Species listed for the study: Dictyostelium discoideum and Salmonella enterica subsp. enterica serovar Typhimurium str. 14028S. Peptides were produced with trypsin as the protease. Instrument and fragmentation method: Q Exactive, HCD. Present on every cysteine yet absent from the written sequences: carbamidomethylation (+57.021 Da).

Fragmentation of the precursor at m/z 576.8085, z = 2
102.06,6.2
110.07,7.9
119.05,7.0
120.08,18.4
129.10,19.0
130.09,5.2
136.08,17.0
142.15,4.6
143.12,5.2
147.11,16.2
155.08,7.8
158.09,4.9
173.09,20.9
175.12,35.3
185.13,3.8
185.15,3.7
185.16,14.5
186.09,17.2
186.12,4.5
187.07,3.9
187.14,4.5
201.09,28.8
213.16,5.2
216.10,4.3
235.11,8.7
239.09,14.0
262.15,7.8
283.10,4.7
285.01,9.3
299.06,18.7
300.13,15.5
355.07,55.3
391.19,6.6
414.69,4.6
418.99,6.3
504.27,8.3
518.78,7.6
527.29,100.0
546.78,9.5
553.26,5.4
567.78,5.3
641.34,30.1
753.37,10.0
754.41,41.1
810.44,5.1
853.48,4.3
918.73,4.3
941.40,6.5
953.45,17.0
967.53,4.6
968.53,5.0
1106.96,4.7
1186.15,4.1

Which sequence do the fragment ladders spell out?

The neutral mass calculated from the precursor m/z 576.8085 and charge 2+ is 1151.602 Da.

The y series is read from the C-terminus and starts from water plus a proton (19.018):
y1 175.12: +156.10 = R
y3 391.19: +216.07 = a gap consistent with D + T, or E + S
y4 504.27: +113.08 = L/I
y5 641.34: +137.07 = H
y6 754.41: +113.07 = L/I
y7 853.48: +99.07 = V
y8 967.53: +114.05 = N
From the final y ion to the whole peptide (MH+): 185.08 = a gap consistent with A + N, or G + Q

b ladder, read from the N-terminal end, beginning with a proton (1.007):
b2 186.09: +185.08 = a gap consistent with A + N, or G + Q
b3 300.13: +114.04 = N

Reading, N- to C-terminus: [gap 185.08]NVLHL[gap 216.07]R (unresolved stretches are given as masses). Leu and Ile weigh the same, so both are written L.

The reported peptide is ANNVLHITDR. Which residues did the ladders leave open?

Gap 185.08 -> AN (185.080)
Gap 216.07 -> TD (216.075)
Whole peptide: calculated 1151.605 Da, measured 1151.602.

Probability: 0.99
Matched peaks: 110.07 H immonium, 158.09 a2, 175.12 y1, 186.09 b2, 283.10 b3-NH3, 300.13 b3, 391.19 y3, 504.27 y4, 641.34 y5, 754.41 y6, 853.48 y7, 967.53 y8, 968.53 y8 isotope